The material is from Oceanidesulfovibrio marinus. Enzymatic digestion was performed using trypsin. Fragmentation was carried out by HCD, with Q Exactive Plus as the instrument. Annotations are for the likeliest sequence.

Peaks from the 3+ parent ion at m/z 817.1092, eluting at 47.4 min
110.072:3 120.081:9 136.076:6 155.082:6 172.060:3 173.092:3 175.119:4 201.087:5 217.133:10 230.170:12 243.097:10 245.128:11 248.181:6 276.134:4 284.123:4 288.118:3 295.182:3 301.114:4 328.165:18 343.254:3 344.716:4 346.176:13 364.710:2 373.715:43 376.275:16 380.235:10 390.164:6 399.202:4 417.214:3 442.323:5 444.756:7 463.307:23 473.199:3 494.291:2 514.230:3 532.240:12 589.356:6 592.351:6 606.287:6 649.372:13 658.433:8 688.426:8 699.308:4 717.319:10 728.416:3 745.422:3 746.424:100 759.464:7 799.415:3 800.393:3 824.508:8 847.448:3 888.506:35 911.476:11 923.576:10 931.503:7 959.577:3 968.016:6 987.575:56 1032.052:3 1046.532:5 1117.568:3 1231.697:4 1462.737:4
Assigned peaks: 120.081 (immonium F) | 155.082 (int(PG)) | 173.092 (int(TA)) | 201.087 (int(AE)) | 217.133 (int(PF-CO)) | 230.170 (whole tag) | 245.128 (int(PF)) | 284.123 (int(PGE)) | 288.118 (int(TAD)) | 301.114 (int(DGQ)) | 328.165 (int(PFT-H2O)) | 343.254 (b1) | 346.176 (int(PFT)) | 364.710 (y5-H2O(2+)) | 373.715 (y5(2+)) | 376.275 (y1) | 417.214 (int(VM(ox)VA)) | 442.323 (b2) | 463.307 (y2) | 532.240 (int(PFTAD)) | 589.356 (b3) | 592.351 (y3) | 649.372 (y4) | 688.426 (b4) | 728.416 (y5-H2O) | 746.424 (y5) | 759.464 (b5) | 824.508 (b6-CH4SO) | 888.506 (b6) | 923.576 (b7-CH4SO) | 931.503 (y7) | 959.577 (a7) | 987.575 (b7) | 1046.532 (y8) | 1117.568 (y9) | 1231.697 (b9) | 1462.737 (y12)
Proposed sequence: (tmt)-LVM(ox)VAEVPFTADGQPGESK(tmt)
Posterior probability: 99%
Also possible: -
PTMs: a TMT 6/10/11-plex tag on the N-terminus, oxidation on M3 and a TMT 6/10/11-plex tag on K19; Chemical formula: C103[13C]8H179N23[15N]2O34S; Mass error: +3.3 ppm; Intensity explained: 78%; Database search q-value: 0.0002; Source protein: Ribonuclease R (rnr, A0ABX6N9Z5); Location: 348-366; Protein's organism: Oceanidesulfovibrio marinus; Neutral mass: 2448.306 Da; Residues the ladder does not order: P8-F9, G13-Q14